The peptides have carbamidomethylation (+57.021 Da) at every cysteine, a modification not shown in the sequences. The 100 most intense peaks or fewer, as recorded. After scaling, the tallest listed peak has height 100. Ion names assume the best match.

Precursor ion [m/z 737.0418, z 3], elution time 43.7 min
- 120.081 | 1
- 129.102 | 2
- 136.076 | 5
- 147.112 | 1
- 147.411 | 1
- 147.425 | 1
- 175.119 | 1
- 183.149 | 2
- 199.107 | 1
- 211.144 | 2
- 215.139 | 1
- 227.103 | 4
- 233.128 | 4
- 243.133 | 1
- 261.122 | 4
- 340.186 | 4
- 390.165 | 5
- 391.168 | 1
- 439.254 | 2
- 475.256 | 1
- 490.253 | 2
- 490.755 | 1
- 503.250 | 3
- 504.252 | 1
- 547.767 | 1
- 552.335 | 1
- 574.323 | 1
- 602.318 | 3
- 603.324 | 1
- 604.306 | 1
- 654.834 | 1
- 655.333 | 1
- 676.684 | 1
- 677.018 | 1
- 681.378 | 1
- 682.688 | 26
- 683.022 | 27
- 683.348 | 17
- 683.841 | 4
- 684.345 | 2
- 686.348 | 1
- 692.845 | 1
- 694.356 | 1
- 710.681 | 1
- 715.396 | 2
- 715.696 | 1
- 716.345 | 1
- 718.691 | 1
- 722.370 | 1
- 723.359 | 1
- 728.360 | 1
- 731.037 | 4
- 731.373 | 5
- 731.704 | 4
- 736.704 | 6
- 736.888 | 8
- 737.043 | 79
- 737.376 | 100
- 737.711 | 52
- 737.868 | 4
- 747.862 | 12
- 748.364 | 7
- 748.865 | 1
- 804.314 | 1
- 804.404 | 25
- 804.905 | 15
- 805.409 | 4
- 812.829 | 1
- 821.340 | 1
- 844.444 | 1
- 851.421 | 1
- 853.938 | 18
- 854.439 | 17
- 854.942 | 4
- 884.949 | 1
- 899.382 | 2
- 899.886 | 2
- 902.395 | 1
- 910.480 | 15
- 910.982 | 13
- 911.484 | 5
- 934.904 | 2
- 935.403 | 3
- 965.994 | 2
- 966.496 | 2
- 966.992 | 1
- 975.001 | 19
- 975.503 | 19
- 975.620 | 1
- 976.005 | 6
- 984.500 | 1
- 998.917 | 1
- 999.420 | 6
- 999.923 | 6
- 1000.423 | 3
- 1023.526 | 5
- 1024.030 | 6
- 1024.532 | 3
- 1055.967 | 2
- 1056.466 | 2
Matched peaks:
ion	m/z
y1	175.119
y6	694.356
y8²⁺	490.253
y9²⁺	547.767
y10²⁺	604.306
y11²⁺	654.834
y13²⁺	747.862
y14²⁺	804.404
y15²⁺	853.938
y16²⁺	910.480
y17²⁺	975.001
y18²⁺	1023.526
y18³⁺	682.688
b2	261.122
b3	390.165
b4	503.250
b5	602.318
b6	715.396
b7	844.444
b15²⁺	851.421
y17-H2O²⁺	965.994
b9-H2O	984.500
a2	233.128
a4	475.256
a5	574.323
p-H2O³⁺	731.037
p-NH3³⁺	731.373
p³⁺	737.043
internal PE-CO	199.107
internal TL	215.139
internal PE	227.103
internal EL	243.133
internal PEL	340.186
internal PELV	439.254
internal PELVL	552.335
internal PELVLE	681.378
Y immonium	136.076
b3+i	391.168
y8²⁺+i	490.755
b4+i	504.252
b5+i	603.324
y11²⁺+i	655.333
y18³⁺+i	683.022
p-NH3³⁺+i	731.704
p³⁺+i	737.376
p³⁺+2i	737.711
y13²⁺+i	748.364
y13²⁺+2i	748.865
y14²⁺+i	804.905
y14²⁺+2i	805.409
y15²⁺+i	854.439
y15²⁺+2i	854.942
y16²⁺+i	910.982
y16²⁺+2i	911.484
y17-H2O²⁺+i	966.496
y17-H2O²⁺+2i	966.992
y17²⁺+i	975.503
y17²⁺+2i	976.005
y18²⁺+i	1024.030
y18²⁺+2i	1024.532
Proposed peptide: YPELVLEGTLDREGEAVYR
Probability correct: 99%
Modifications: none
Matched intensity: 86%
Observed mass: 2208.104 Da
Residues whose order the peaks leave open: R12-E13, G14-E15, A16-Y18

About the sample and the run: Peptide fragmentation: HCD. Sample: chemically synthesised peptides.